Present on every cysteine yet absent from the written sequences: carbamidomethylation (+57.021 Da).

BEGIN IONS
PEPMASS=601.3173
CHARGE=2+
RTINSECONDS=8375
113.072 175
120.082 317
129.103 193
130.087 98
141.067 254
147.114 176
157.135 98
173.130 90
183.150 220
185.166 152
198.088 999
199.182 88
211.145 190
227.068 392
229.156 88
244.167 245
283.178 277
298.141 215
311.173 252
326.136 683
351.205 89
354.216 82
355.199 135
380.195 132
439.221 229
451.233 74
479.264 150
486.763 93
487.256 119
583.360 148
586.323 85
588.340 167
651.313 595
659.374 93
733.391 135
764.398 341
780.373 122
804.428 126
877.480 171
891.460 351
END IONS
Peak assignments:
mz,ion
147.11,y(1) +K
244.17,y(2) +P
487.26,y(4) +DQ
586.32,y(5) +V
733.39,y(6) +F
804.43,y(7) +A
891.46,y(8) +S
141.07,b(1) +[+43.0058]-P
198.09,b(2) +G
311.17,b(3) +L
129.10,y(1)-18
130.09,y(1)-17
354.22,y(3)-18
355.20,y(3)-17
380.20,b(4)-18
451.23,b(5)-18
113.07,a(1)
283.18,a(3)
120.08,imm. F
Sequences that fit: {"[+43.0058]-PGLSAFVDQPK": "99%"}
Modified residues: carbamylation on the N-terminus | Molecular formula: C54H84N14O17 | Error: +5.1 ppm | Explained intensity: 49% | Protein match: Nucleoside diphosphate phosphatase ENTPD5 (ENTPD5, O75356) | Precursor neutral mass: 1200.620 Da

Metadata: Sample origin: Homo sapiens. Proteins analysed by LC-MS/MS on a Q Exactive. The sample: method: Q Exactive, LC-MS/MS. Cleaved with trypsin. Fragmentation | HCD.